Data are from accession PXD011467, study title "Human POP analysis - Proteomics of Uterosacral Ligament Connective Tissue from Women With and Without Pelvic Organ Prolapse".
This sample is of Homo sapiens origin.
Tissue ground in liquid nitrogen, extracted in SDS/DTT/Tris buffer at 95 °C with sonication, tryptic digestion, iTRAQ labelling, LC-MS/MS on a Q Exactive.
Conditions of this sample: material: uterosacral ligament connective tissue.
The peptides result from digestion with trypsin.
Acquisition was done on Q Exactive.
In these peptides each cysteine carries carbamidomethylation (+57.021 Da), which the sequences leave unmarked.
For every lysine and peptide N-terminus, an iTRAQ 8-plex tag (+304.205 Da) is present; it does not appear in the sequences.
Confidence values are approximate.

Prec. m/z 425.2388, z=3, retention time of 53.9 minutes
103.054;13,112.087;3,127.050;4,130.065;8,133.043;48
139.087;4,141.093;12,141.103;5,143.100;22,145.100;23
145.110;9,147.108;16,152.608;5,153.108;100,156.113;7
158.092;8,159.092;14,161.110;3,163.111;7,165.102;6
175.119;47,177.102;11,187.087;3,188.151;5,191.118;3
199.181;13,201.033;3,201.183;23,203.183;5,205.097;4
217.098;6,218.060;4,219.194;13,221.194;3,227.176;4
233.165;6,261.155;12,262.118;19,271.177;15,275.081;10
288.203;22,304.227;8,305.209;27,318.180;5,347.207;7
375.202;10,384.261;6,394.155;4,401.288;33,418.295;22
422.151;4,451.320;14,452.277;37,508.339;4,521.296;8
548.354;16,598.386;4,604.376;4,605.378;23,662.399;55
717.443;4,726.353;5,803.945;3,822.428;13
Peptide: FCGGFLIR - 0.99
Mods: only the fixed ones
Calculated mass: 1272.6956 Da
Mass error: -0.8 ppm
Share of listed intensity explained: 44%
Bonds covered: 7 of 7
Source protein: Chymase (CMA1, P23946)
Position in protein: 50-57
Organism: Homo sapiens
Observed mass: 1272.695 Da
Residues whose order the peaks leave open: none
Fragment assignments: 175.12 y1, 288.20 y2, 401.29 y3, 548.35 y4, 605.38 y5, 662.40 y6, 822.43 y7, 452.28 b1, 726.35 b4, 158.09 y1-NH3, 271.18 y2-NH3, 384.26 y3-NH3, 262.12 int. GGF, 275.08 int. CGG, 318.18 int. GFL, 375.20 int. GGFL, 422.15 int. CGGF, 112.09 immonium R-NH3, 133.04 immonium C(cam)